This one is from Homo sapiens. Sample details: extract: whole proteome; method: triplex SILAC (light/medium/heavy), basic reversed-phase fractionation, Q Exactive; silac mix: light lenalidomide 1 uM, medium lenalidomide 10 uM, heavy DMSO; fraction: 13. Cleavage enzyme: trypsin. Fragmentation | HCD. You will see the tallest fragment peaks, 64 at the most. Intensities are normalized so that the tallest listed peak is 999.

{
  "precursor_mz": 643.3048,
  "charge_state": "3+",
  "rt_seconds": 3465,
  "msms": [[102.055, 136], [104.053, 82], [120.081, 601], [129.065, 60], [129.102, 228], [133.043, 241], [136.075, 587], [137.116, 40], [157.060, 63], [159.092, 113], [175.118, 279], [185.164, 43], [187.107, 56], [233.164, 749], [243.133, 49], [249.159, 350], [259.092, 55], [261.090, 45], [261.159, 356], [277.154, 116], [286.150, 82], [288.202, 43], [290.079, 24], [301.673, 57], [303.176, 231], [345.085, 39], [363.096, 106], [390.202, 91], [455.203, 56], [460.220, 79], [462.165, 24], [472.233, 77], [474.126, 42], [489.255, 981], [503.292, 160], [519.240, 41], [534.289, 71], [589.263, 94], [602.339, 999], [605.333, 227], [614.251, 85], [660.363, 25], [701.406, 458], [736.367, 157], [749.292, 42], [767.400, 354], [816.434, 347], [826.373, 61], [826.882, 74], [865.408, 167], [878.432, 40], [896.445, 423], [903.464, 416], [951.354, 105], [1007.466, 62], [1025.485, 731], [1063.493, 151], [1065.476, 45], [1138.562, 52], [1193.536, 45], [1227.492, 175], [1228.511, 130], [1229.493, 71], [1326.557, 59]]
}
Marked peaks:
y4: 602.339
y3: 489.255
imm. Y: 136.075
y5: 701.406
y7: 903.464
a2: 249.159
y6: 816.434
y1: 175.118
imm. C(cam): 133.043
y2: 303.176
b10: 1227.492
b7: 865.408
b6: 736.367
y8: 1063.493
imm. E: 102.055
b2: 277.154
imm. W: 159.092
C[Carbamidomethyl]SD internal: 363.096
b10++: 614.251
imm. M: 104.053
y2-NH3: 286.150
KEAM internal: 460.220
y3-NH3: 472.233
b4: 534.289
y13++: 826.373
b11: 1326.557
y4++: 301.673
ME internal: 261.090
C[Carbamidomethyl]SD-H2O internal: 345.085
C[Carbamidomethyl]SDV internal: 462.165
EC[Carbamidomethyl] internal: 290.079
Best hit: YLKEAMEC[Carbamidomethyl]SDVIWQR
Estimated probability: 99%
Competing matches: -
Modified residues: carbamidomethylation on C8 | Molecular formula: C84H130N22O26S2 | Explained intensity: 56% | Protein: LanC-like protein 2 (LANCL2, Q9NS86) | Residues whose order the peaks leave open: Y1-L2, K3-E4, A5-M6
Likely also present: FLEEYTSQLR, 2+, precursor 643.32. Ions: b2 261.159, y2 288.202, b3 390.202, y4 503.292, b4 519.240, y6 767.400, y7 896.445, y8 1025.485, y9 1138.562